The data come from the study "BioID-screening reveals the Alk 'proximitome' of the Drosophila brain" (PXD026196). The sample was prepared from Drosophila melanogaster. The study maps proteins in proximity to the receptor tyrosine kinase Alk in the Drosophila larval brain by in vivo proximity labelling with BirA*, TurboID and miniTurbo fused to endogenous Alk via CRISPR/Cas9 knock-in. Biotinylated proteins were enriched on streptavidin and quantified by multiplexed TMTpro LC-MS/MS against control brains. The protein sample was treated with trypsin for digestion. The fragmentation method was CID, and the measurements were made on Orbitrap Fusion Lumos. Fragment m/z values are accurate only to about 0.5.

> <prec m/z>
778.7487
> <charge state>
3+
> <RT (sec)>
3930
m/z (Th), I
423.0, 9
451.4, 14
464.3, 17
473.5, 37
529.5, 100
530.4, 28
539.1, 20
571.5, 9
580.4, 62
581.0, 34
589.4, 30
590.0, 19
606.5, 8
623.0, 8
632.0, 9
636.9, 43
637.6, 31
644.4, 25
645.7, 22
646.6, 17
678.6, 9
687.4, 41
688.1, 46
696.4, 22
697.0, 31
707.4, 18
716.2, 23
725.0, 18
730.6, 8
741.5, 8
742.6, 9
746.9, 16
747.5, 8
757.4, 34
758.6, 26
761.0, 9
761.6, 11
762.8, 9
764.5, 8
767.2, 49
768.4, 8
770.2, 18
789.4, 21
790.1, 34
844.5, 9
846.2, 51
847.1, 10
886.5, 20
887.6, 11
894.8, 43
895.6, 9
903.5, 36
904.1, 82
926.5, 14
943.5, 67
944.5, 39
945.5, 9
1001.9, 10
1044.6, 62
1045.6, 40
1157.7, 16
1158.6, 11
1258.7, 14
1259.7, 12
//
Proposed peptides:
#1 [+304.2071]-TTVTHTMTLTGEIDPVTGR (secure)
Monoisotopic mass: 2333.2222 Da
Mass error: +0.9 ppm
Cleavages seen: 13 of 18
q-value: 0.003
Protein match: Protein 4.1 homolog (cora, Q9V8R9)
Protein's organism: Drosophila melanogaster
Observed mass: 2333.224 Da
Residues whose order the peaks leave open: T1-V3, P15-V16, T17-R19
Labelled peaks:
- 529.5: y5
- 644.4: y6
- 757.4: y7
- 886.5: y8
- 943.5: y9
- 1044.6: y10
- 1157.7: y11
- 1258.7: y12
- 606.5: b3
- 707.4: b4
- 844.5: b5
- 423.0: b5 2+
- 473.5: b6 2+
- 539.1: b7 2+
- 589.4: b8 2+
- 696.4: b10 2+
- 725.0: b11 2+
- 789.4: b12 2+
- 846.2: b13 2+
- 903.5: b14 2+
- 1001.9: b16 2+
- 926.5: y9-NH3
- 636.9: b9-H2O 2+
- 716.2: b11-H2O 2+
- 530.4: y5 13C
- 887.6: y8 13C
- 944.5: y9 13C
- 1045.6: y10 13C
- 1158.6: y11 13C
- 1259.7: y12 13C